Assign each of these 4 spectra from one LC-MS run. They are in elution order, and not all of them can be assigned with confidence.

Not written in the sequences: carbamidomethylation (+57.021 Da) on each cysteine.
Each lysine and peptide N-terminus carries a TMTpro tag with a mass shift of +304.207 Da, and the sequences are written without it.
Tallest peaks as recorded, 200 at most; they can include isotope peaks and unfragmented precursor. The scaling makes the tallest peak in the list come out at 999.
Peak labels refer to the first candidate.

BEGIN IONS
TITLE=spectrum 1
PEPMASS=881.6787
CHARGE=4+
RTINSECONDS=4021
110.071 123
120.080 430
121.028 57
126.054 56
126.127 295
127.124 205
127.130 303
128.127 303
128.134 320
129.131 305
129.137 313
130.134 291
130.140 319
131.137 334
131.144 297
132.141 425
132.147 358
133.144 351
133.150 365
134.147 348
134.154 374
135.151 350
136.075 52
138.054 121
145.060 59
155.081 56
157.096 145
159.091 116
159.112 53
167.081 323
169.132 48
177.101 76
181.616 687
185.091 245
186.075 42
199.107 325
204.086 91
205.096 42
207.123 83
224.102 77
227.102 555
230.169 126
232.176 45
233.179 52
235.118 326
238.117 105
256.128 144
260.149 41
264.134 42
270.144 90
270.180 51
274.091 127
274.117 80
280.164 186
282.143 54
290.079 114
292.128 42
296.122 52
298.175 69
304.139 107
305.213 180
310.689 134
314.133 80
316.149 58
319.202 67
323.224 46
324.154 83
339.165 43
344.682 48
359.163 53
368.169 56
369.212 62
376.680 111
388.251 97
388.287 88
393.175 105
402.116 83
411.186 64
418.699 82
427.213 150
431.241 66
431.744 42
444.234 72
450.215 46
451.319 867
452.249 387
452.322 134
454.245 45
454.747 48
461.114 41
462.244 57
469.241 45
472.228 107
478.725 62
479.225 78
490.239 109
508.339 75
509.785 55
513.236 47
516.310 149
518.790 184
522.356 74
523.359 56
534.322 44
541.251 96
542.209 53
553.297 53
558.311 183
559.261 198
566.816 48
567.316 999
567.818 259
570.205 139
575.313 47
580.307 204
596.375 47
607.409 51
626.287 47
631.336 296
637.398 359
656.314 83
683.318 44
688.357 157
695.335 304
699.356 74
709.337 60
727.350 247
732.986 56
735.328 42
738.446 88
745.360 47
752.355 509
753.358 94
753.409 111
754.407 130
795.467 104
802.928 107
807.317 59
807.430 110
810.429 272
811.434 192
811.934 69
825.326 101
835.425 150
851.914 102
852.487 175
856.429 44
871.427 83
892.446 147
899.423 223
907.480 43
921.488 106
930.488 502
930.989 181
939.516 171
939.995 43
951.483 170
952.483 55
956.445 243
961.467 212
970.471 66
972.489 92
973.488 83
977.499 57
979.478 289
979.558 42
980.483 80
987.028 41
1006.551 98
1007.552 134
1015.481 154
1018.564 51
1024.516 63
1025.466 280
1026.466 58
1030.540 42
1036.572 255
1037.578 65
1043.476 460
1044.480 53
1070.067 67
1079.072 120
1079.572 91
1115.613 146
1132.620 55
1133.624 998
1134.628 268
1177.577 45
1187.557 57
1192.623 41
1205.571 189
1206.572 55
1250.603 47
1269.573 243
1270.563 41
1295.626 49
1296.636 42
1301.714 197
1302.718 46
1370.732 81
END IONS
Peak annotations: 451.319 [y1] | 637.398 [y2] | 319.202 [y2++] | 738.446 [y3] | 795.467 [y4] | 852.487 [y5] | 939.516 [y6] | 1036.572 [y7] | 518.790 [y7++] | 1133.624 [y8] | 567.316 [y8++] | 1301.714 [y10] | 851.914 [y13++] | 979.478 [y16++] | 452.249 [b1] | 580.307 [b2] | 695.335 [b3] | 752.355 [b4] | 899.423 [b5] | 956.445 [b6] | 1043.476 [b7] | 1269.573 [b9] | 310.689 [y2-NH3++] | 1018.564 [y7-H2O] | 509.785 [y7-H2O++] | 1115.613 [y8-H2O] | 558.311 [y8-H2O++] | 1370.732 [y11-H3PO4] | 754.407 [y12-H3PO4++] | 802.928 [y13-H3PO4++] | 930.488 [y16-H3PO4++] | 970.471 [y16-H2O++] | 987.028 [y17-H3PO4++] | 1030.540 [y18-H3PO4++] | 1079.072 [y19-H3PO4++] | 516.310 [b2-CH4SO] | 631.336 [b3-CH4SO] | 688.357 [b4-CH4SO] | 735.328 [b4-NH3] | 835.425 [b5-CH4SO] | 892.446 [b6-CH4SO] | 1025.466 [b7-H2O] | 1205.571 [b9-CH4SO] | 871.427 [a5] | 1015.481 [a7] | 145.060 [int. GS] | 155.081 [int. PG] | 157.096 [int. SP-CO] | 167.081 [int. SP-H2O] | 177.101 [int. GF-CO] | 185.091 [int. SP] | 199.107 [int. TP] | 205.096 [int. GF] | 207.123 [int. PH-CO] | 227.102 [int. PE] | 235.118 [int. PH] | 238.117 [int. PGT-H2O] | 256.128 [int. PGT] | 264.134 [int. PPS-H2O] | 274.117 [int. FGS-H2O] | 280.164 [int. PSL-H2O] | 282.143 [int. PPS] | 292.128 [int. FGS] | 296.122 [int. SPE-H2O] | 298.175 [int. PSL] | 314.133 [int. SPE] | 324.154 [int. PEP] | 339.165 [int. PPSG] | 369.212 [int. LPGT] | 402.116 [int. PHS[+79.9663]] | 411.186 [int. SPEP] | 490.239 [int. PGTPH] | 553.297 [int. PSLPGT] | 570.205 [int. PHS[+79.9663]PA] | 110.071 [immonium H] | 120.080 [immonium F] | 159.091 [immonium W] | 305.213 [intact tag] | 126.127 [reporter] | 127.124 [reporter] | 127.130 [reporter] | 128.127 [reporter] | 128.134 [reporter] | 129.131 [reporter] | 129.137 [reporter] | 130.134 [reporter] | 130.140 [reporter] | 131.137 [reporter] | 131.144 [reporter] | 132.141 [reporter] | 132.147 [reporter] | 133.144 [reporter] | 133.150 [reporter] | 134.147 [reporter] | 134.154 [reporter] | 135.151 [reporter] | 452.322 [y1 iso1] | 567.818 [y8++ iso1] | 753.358 [b4 iso1] | 930.989 [y16-H3PO4++ iso1] | 1026.466 [b7-H2O iso1] | 1037.578 [y7 iso1] | 1044.480 [b7 iso1] | 1079.572 [y19-H3PO4++ iso1] | 1134.628 [y8 iso1] | 1206.572 [b9-CH4SO iso1] | 1302.718 [y10 iso1]
Best candidate: M[+15.9949]QN[+0.9840]GFGSPEPSLPGTPHS[+79.9663]PAPPSGGTWK
Confidence: 0.90
Next best: nothing close
Molecular formula: C141[13C]14H234N35[15N]4O50PS
Backbone bonds with an ion: 19 of 27
Order taken from the database: P8-E9, P10-L12, P13-T15, P16-S18, P19-A20

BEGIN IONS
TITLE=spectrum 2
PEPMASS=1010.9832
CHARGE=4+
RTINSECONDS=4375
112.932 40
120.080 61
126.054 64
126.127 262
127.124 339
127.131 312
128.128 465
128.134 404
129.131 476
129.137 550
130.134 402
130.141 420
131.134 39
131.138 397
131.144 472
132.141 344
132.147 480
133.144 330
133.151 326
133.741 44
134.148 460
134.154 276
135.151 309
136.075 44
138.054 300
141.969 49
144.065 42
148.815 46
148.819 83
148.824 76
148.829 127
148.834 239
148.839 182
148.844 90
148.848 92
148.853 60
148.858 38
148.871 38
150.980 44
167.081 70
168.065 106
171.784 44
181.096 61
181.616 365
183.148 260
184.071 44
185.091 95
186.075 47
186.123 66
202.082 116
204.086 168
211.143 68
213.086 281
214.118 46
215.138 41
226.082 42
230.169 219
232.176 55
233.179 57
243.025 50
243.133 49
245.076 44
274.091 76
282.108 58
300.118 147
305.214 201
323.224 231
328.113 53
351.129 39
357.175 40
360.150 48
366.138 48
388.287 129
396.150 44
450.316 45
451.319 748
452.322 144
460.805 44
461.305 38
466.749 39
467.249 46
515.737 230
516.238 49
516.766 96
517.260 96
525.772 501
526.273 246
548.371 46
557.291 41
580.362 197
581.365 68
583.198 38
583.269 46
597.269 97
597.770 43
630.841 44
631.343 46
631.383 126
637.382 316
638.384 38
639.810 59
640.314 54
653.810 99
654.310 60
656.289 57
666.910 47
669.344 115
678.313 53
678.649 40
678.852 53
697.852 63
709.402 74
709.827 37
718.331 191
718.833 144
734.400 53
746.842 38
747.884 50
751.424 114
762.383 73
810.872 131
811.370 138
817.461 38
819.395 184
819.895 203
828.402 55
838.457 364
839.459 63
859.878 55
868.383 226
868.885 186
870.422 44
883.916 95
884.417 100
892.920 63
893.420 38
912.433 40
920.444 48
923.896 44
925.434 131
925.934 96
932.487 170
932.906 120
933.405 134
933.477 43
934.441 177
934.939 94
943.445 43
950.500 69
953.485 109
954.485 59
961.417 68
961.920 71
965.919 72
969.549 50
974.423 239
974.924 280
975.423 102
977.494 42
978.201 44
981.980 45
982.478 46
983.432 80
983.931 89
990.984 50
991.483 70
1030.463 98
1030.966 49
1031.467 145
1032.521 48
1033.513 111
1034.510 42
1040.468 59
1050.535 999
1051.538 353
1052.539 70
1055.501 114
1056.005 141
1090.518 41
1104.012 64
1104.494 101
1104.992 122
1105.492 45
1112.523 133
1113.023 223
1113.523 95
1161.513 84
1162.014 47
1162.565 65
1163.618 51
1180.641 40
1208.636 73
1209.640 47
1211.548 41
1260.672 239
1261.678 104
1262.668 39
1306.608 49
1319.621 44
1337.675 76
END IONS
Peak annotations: 451.319 [y1] | 580.362 [y2] | 637.382 [y3] | 751.424 [y4] | 838.457 [y5] | 953.485 [y6] | 1050.535 [y7] | 525.772 [y7++] | 1163.618 [y8] | 1260.672 [y9] | 630.841 [y9++] | 1030.463 [b5] | 515.737 [b5++] | 597.269 [b6++] | 1306.608 [b7] | 653.810 [b7++] | 718.331 [b8++] | 746.842 [b9++] | 810.872 [b10++] | 868.383 [b11++] | 932.906 [b12++] | 983.432 [b13++] | 1104.494 [b15++] | 1161.513 [b16++] | 734.400 [y4-NH3] | 1032.521 [y7-H2O] | 1033.513 [y7-NH3] | 516.766 [y7-H2O++] | 517.260 [y7-NH3++] | 631.383 [b3-H3PO4] | 817.461 [b4-H3PO4] | 932.487 [b5-H3PO4] | 466.749 [b5-H3PO4++] | 1208.636 [b7-H3PO4] | 1337.675 [b8-H3PO4] | 669.344 [b8-H3PO4++] | 697.852 [b9-H3PO4++] | 819.395 [b11-H3PO4++] | 859.878 [b11-NH3++] | 883.916 [b12-H3PO4++] | 923.896 [b12-H2O++] | 934.441 [b13-H3PO4++] | 974.423 [b13-H2O++] | 990.984 [b14-H3PO4++] | 1031.467 [b14-NH3++] | 1055.501 [b15-H3PO4++] | 1112.523 [b16-H3PO4++] | 183.148 [int. PI-CO] | 184.071 [int. NS-H2O] | 185.091 [int. PD-CO] | 186.123 [int. NV-CO] | 202.082 [int. NS] | 211.143 [int. PI] | 213.086 [int. PD] | 214.118 [int. NV] | 215.138 [int. TL] | 243.133 [int. IE] | 245.076 [int. DE] | 282.108 [int. PDS-H2O] | 300.118 [int. PDS] | 357.175 [int. LEN] | 360.150 [int. NSGT] | 136.075 [immonium Y] | 305.214 [intact tag] | 126.127 [reporter] | 127.124 [reporter] | 127.131 [reporter] | 128.128 [reporter] | 128.134 [reporter] | 129.131 [reporter] | 129.137 [reporter] | 130.134 [reporter] | 130.141 [reporter] | 131.134 [reporter] | 131.138 [reporter] | 131.144 [reporter] | 132.141 [reporter] | 132.147 [reporter] | 133.144 [reporter] | 133.151 [reporter] | 134.148 [reporter] | 134.154 [reporter] | 135.151 [reporter] | 452.322 [y1 iso1] | 467.249 [b5-H3PO4++ iso1] | 516.238 [b5++ iso1] | 526.273 [y7++ iso1] | 581.365 [y2 iso1] | 597.770 [b6++ iso1] | 631.343 [y9++ iso1] | 638.384 [y3 iso1] | 654.310 [b7++ iso1] | 718.833 [b8++ iso1] | 811.370 [b10++ iso1] | 819.895 [b11-H3PO4++ iso1] | 839.459 [y5 iso1] | 868.885 [b11++ iso1] | 884.417 [b12-H3PO4++ iso1] | 933.405 [b12++ iso1] | 934.939 [b13-H3PO4++ iso1] | 954.485 [y6 iso1] | 974.924 [b13-H2O++ iso1] | 975.423 [b13-H2O++ iso2] | 983.931 [b13++ iso1] | 991.483 [b14-H3PO4++ iso1] | 1034.510 [y7-NH3 iso1] | 1051.538 [y7 iso1] | 1052.539 [y7 iso2] | 1056.005 [b15-H3PO4++ iso1] | 1104.992 [b15++ iso1] | 1105.492 [b15++ iso2] | 1113.023 [b16-H3PO4++ iso1] | 1113.523 [b16-H3PO4++ iso2] | 1162.014 [b16++ iso1] | 1209.640 [b7-H3PO4 iso1] | 1261.678 [y9 iso1]
Best candidate: TRS[+79.9663]WDYIEGQDETLENVNSGTPIPDSNGEK with an M+1 precursor
Confidence: 0.75
Next best: T[+79.9663]RSWDYIEGQDETLENVNSGTPIPDSNGEK with an M+1 precursor, probability 0.25

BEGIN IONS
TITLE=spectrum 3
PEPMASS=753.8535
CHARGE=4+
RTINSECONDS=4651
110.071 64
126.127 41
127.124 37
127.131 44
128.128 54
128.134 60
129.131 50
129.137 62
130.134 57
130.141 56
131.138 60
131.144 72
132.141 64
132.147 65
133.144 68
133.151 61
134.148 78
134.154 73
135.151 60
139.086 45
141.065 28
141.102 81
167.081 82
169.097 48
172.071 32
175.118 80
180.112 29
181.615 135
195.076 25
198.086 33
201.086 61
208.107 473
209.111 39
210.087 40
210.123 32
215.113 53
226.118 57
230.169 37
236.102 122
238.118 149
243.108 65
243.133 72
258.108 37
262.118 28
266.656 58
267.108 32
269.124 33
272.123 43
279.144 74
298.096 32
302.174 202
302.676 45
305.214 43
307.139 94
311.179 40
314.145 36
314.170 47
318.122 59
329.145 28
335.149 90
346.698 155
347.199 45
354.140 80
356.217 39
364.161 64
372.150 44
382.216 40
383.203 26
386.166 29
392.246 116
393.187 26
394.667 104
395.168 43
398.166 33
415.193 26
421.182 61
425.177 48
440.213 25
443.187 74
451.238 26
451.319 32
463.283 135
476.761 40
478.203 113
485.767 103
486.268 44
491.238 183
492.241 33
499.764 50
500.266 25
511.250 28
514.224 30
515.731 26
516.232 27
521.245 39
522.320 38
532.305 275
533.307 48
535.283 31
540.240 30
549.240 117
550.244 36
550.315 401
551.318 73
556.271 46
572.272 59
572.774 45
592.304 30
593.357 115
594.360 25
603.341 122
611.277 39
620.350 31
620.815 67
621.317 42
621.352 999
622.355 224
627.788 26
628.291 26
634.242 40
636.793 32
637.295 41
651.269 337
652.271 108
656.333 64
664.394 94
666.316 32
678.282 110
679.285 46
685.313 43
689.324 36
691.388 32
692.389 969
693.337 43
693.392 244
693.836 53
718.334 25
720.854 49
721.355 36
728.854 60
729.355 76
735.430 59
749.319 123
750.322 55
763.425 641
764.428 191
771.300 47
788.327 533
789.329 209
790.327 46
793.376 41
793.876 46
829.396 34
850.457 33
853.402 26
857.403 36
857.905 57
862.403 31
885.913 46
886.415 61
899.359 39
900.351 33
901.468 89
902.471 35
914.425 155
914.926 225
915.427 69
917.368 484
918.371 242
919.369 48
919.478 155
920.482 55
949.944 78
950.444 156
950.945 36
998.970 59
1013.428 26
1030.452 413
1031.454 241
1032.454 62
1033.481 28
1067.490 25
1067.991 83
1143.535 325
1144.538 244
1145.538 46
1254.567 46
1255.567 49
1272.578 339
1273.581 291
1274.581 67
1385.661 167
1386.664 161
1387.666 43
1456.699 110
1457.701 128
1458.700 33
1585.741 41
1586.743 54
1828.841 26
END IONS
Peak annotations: 175.118 [y1] | 335.149 [y2] | 491.238 [y4] | 651.269 [y5] | 788.327 [y6] | 394.667 [y6++] | 917.368 [y7] | 1030.452 [y8] | 515.731 [y8++] | 1143.535 [y9] | 572.272 [y9++] | 1272.578 [y10] | 636.793 [y10++] | 1385.661 [y11] | 693.337 [y11++] | 1456.699 [y12] | 728.854 [y12++] | 1585.741 [y13] | 793.376 [y13++] | 857.403 [y15++] | 885.913 [y16++] | 914.425 [y17++] | 949.944 [y18++] | 392.246 [b1] | 463.283 [b2] | 550.315 [b3] | 621.352 [b4] | 692.389 [b5] | 763.425 [b6] | 850.457 [b7] | 318.122 [y2-NH3] | 634.242 [y5-NH3] | 771.300 [y6-NH3] | 899.359 [y7-H2O] | 1013.428 [y8-NH3] | 1254.567 [y10-H2O] | 627.788 [y10-H2O++] | 532.305 [b3-H2O] | 603.341 [b4-H2O] | 919.478 [b8-H3PO4] | 522.320 [a3] | 593.357 [a4] | 664.394 [a5] | 735.430 [a6] | 729.355 [parent-H3PO4++++] | 141.102 [int. PA-CO] | 169.097 [int. PA] | 172.071 [int. GGG] | 201.086 [int. AE] | 226.118 [int. PAG] | 243.108 [int. AGGG] | 243.133 [int. LE] | 258.108 [int. GAE] | 267.108 [int. EH] | 272.123 [int. AEA] | 298.096 [int. HC] | 314.170 [int. EAL] | 329.145 [int. GAEA] | 356.217 [int. LEL] | 110.071 [immonium H] | 305.214 [intact tag] | 126.127 [reporter] | 127.124 [reporter] | 127.131 [reporter] | 128.128 [reporter] | 128.134 [reporter] | 129.131 [reporter] | 129.137 [reporter] | 130.134 [reporter] | 130.141 [reporter] | 131.138 [reporter] | 131.144 [reporter] | 132.141 [reporter] | 132.147 [reporter] | 133.144 [reporter] | 133.151 [reporter] | 134.148 [reporter] | 134.154 [reporter] | 135.151 [reporter] | 395.168 [y6++ iso1] | 492.241 [y4 iso1] | 516.232 [y8++ iso1] | 533.307 [b3-H2O iso1] | 551.318 [b3 iso1] | 572.774 [y9++ iso1] | 594.360 [a4 iso1] | 622.355 [b4 iso1] | 628.291 [y10-H2O++ iso1] | 637.295 [y10++ iso1] | 652.271 [y5 iso1] | 693.392 [b5 iso1] | 693.836 [y11++ iso1] | 764.428 [b6 iso1] | 789.329 [y6 iso1] | 790.327 [y6 iso2] | 793.876 [y13++ iso1] | 857.905 [y15++ iso1] | 886.415 [y16++ iso1] | 914.926 [y17++ iso1] | 915.427 [y17++ iso2] | 918.371 [y7 iso1] | 919.369 [y7 iso2] | 920.482 [b8-H3PO4 iso1] | 950.444 [y18++ iso1] | 950.945 [y18++ iso2] | 1031.454 [y8 iso1] | 1032.454 [y8 iso2] | 1144.538 [y9 iso1] | 1145.538 [y9 iso2] | 1255.567 [y10-H2O iso1] | 1273.581 [y10 iso1] | 1274.581 [y10 iso2] | 1386.664 [y11 iso1] | 1387.666 [y11 iso2] | 1457.701 [y12 iso1] | 1458.700 [y12 iso2] | 1586.743 [y13 iso1]
Best candidate: SASAAASS[+79.9663]PAGGGAEALELLEHCGVCR
Confidence: 0.90
Next best: SASAAAS[+79.9663]SPAGGGAEALELLEHCGVCR, probability 0.10
Molecular formula: C114[13C]7H200N35[15N]2O46PS2
Backbone bonds with an ion: 23 of 26
Order taken from the database: S8-P9, G13-A14, G24-V25

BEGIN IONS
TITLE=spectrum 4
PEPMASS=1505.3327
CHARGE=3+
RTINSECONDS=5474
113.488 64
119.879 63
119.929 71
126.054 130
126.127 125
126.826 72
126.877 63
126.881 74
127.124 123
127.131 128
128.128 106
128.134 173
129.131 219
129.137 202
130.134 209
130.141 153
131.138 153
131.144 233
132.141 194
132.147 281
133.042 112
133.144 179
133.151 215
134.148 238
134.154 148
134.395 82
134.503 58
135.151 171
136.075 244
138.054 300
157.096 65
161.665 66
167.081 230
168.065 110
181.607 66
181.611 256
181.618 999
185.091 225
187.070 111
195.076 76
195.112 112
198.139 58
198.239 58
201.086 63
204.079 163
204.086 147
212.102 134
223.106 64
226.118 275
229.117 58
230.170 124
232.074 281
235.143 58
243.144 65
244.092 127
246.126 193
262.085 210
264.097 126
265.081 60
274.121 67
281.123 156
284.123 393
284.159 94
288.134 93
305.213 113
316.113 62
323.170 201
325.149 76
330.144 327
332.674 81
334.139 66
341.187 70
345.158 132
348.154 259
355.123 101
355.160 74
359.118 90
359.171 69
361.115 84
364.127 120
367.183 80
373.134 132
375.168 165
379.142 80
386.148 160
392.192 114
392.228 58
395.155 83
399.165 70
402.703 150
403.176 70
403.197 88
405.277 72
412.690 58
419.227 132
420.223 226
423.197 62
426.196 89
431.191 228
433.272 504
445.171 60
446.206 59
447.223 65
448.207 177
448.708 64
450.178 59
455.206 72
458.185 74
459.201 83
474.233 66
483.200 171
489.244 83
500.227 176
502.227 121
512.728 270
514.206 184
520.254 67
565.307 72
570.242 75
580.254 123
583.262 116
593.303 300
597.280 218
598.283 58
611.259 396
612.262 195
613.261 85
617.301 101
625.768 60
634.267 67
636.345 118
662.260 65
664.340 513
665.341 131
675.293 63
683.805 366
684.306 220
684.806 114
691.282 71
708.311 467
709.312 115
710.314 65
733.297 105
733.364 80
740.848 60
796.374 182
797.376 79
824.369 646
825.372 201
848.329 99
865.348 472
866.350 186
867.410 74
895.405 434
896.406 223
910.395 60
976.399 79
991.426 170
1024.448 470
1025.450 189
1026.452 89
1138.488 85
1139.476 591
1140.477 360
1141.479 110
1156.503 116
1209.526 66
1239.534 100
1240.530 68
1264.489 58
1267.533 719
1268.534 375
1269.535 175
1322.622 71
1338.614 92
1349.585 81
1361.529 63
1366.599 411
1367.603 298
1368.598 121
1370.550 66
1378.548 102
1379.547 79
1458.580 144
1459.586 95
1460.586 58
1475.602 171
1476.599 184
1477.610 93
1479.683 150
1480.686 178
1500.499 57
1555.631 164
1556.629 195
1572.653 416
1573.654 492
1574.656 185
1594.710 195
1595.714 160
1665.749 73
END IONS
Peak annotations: 364.127 [y3] | 865.348 [y8] | 1378.548 [y12] | 1475.602 [y13] | 1572.653 [y14] | 433.272 [b1] | 593.303 [b2] | 664.340 [b3] | 824.369 [b4] | 895.405 [b5] | 1024.448 [b6] | 1139.476 [b7] | 1267.533 [b8] | 1366.599 [b9] | 1479.683 [b10] | 1594.710 [b11] | 1665.749 [b12] | 187.070 [y2-NH3] | 848.329 [y8-NH3] | 1361.529 [y12-NH3] | 1458.580 [y13-NH3] | 1555.631 [y14-NH3] | 1349.585 [b9-NH3] | 405.277 [a1] | 565.307 [a2] | 636.345 [a3] | 796.374 [a4] | 867.410 [a5] | 1239.534 [a8] | 1338.614 [a9] | 244.092 [int. ADG] | 284.123 [int. PGE] | 316.113 [int. AED] | 323.170 [int. PPQ] | 330.144 [int. PSY-H2O] | 334.139 [int. GEF] | 345.158 [int. CLA] | 348.154 [int. PSY] | 355.123 [int. EDQ-H2O] | 359.118 [int. DADG] | 361.115 [int. CAE] | 373.134 [int. EDQ] | 375.168 [int. TCL] | 379.142 [int. FAC] | 386.148 [int. PQC] | 420.223 [int. PPPQ] | 431.191 [int. PGEF] | 446.206 [int. TCLA] | 447.223 [int. PSYV] | 450.178 [int. FACA] | 459.201 [int. CLAN] | 474.233 [int. VTCL] | 483.200 [int. PPQC] | 502.227 [int. PGEFA] | 514.206 [int. PQCQ] | 580.254 [int. PPPQC] | 611.259 [int. PPQCQ] | 662.260 [int. PGEFAC] | 708.311 [int. PPPQCQ] | 133.042 [immonium C(cam)] | 136.075 [immonium Y] | 305.213 [intact tag] | 126.127 [reporter] | 127.124 [reporter] | 127.131 [reporter] | 128.128 [reporter] | 128.134 [reporter] | 129.131 [reporter] | 129.137 [reporter] | 130.134 [reporter] | 130.141 [reporter] | 131.138 [reporter] | 131.144 [reporter] | 132.141 [reporter] | 132.147 [reporter] | 133.144 [reporter] | 133.151 [reporter] | 134.148 [reporter] | 134.154 [reporter] | 135.151 [reporter] | 612.262 [int. PPQCQ iso1] | 613.261 [int. PPQCQ iso2] | 665.341 [b3 iso1] | 709.312 [int. PPPQCQ iso1] | 710.314 [int. PPPQCQ iso2] | 797.376 [a4 iso1] | 825.372 [b4 iso1] | 866.350 [y8 iso1] | 896.406 [b5 iso1] | 1025.450 [b6 iso1] | 1026.452 [b6 iso2] | 1140.477 [b7 iso1] | 1141.479 [b7 iso2] | 1240.530 [a8 iso1] | 1268.534 [b8 iso1] | 1269.535 [b8 iso2] | 1367.603 [b9 iso1] | 1368.598 [b9 iso2] | 1379.547 [y12 iso1] | 1459.586 [y13-NH3 iso1] | 1460.586 [y13-NH3 iso2] | 1476.599 [y13 iso1] | 1477.610 [y13 iso2] | 1480.686 [b10 iso1] | 1556.629 [y14-NH3 iso1] | 1573.654 [y14 iso1] | 1574.656 [y14 iso2] | 1595.714 [b11 iso1]
Best candidate: QCACAEDQVLDADGVTCLANPSYVPPPQCQPGEFACAN
Confidence: 0.90
Next best: nothing close
Molecular formula: C182[13C]7H290N50[15N]2O66S5
Backbone bonds with an ion: 17 of 37
Order taken from the database: D13-V24, P27-Q30, P31-A35, C36-N38

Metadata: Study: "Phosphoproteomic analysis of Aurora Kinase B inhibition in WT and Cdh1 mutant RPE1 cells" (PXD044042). The sample comes from Homo sapiens. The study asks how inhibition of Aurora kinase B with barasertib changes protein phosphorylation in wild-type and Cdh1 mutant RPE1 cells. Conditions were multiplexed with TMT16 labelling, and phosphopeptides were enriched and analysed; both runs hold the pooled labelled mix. Conditions of this sample: strain: RPE1; material: cells; tmt mix: wild type and Cdh1 mutant, barasertib and untreated. The digestion used trypsin. Fragmentation was carried out by HCD, with Orbitrap Eclipse as the instrument.